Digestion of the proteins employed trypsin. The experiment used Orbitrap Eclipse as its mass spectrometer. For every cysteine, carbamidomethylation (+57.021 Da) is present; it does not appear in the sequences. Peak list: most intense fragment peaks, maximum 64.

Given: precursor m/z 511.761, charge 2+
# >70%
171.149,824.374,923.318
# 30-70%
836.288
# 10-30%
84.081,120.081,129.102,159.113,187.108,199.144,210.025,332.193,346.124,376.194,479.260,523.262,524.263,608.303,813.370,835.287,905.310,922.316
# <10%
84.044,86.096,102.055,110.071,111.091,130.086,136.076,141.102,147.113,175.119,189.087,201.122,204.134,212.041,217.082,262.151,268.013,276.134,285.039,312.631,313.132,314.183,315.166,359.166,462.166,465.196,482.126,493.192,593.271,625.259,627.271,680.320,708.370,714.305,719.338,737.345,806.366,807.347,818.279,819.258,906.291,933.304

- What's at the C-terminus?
  K, that is, lysine.

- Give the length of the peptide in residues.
  9 amino acid residues.

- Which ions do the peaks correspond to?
  147.113  y1 +K
204.134  y2 +G
332.193  y3 +Q
479.260  y4 +F
608.303  y5 +E
737.345  y6 +E
824.374  y7 +S
199.144  b2 +VV
129.102  y1-H2O
130.086  y1-NH3
187.108  y2-NH3
314.183  y3-H2O
315.166  y3-NH3
719.338  y6-H2O
806.366  y7-H2O
807.347  y7-NH3
171.149  a2
346.124  internal-SEE
493.192  internal-SEEF
84.044  imm. E-H2O
84.081  imm. K-NH3
102.055  imm. E
120.081  imm. F

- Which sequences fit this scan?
  VVSEEFQGK
Assignment confidence: 99%

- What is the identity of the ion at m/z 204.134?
  The peak at m/z 204.134 is assigned to y2, which represents the last 2 residues (GK), charge 1+.